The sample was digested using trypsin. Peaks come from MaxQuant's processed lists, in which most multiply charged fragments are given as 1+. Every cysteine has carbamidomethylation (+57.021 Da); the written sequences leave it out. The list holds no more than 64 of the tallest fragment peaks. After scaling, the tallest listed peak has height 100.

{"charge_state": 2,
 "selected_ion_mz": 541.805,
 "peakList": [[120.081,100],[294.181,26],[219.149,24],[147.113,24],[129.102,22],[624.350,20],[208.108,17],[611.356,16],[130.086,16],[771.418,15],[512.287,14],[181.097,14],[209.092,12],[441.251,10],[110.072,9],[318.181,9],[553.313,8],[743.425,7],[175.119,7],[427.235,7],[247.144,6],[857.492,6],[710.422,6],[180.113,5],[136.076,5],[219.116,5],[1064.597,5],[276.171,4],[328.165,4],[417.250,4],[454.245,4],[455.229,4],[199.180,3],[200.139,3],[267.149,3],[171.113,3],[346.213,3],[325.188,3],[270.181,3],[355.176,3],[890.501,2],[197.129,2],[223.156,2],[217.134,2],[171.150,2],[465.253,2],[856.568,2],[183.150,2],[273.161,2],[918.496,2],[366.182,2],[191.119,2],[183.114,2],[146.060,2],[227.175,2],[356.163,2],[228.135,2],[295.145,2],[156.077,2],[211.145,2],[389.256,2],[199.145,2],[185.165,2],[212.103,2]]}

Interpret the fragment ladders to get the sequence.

Converting the precursor at m/z 541.805 (2+) to neutral mass gives 1081.595 Da.

y-ion ladder, read starting at the C-terminus, from H2O plus a proton (19.018):
y1 147.113: +128.095 = K
y2 294.181: +147.068 = F
y3 441.251: +147.070 = F
y4 512.287: +71.036 = A
y5 611.356: +99.069 = V
y6 710.422: +99.066 = V
y7 857.492: +147.070 = F
From the end of the y ladder to the whole peptide (MH+): 225.11 = a gap that may be P + Q (this step gives no order)

The steps fix [225.11]FVVAFFK, where a mass stands for residues that they leave open.

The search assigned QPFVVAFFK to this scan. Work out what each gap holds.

The gap of 225.11 is QP, calculated 225.111.
Peptide mass: 1081.596 Da (calculated).

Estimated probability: 0.99
Peaks accounted for:
- Imm-F, 120.081
- y1-H2O, 129.102
- y1-NH3, 130.086
- y1, 147.113
- internal VA, 171.113
- internal VV-CO, 171.150
- internal VV, 199.145
- b2-H2O, 208.108
- b2-NH3, 209.092
- internal FV-CO, 219.149
- internal FV, 247.144
- internal FF-CO, 267.149
- internal VVA, 270.181
- y2-H2O, 276.171
- y2, 294.181
- internal FF, 295.145
- internal VAF, 318.181
- internal FVV, 346.213
- b3-H2O, 355.176
- b3-NH3, 356.163
- internal AFF, 366.182
- internal FVVA, 417.250
- y3, 441.251
- b4-H2O, 454.245
- b4-NH3, 455.229
- internal VAFF, 465.253
- y4, 512.287
- b5-H2O, 553.313
- y5, 611.356
- b6-H2O, 624.350
- y6, 710.422
- b7-H2O, 771.418
- y7, 857.492
- b8-H2O, 918.496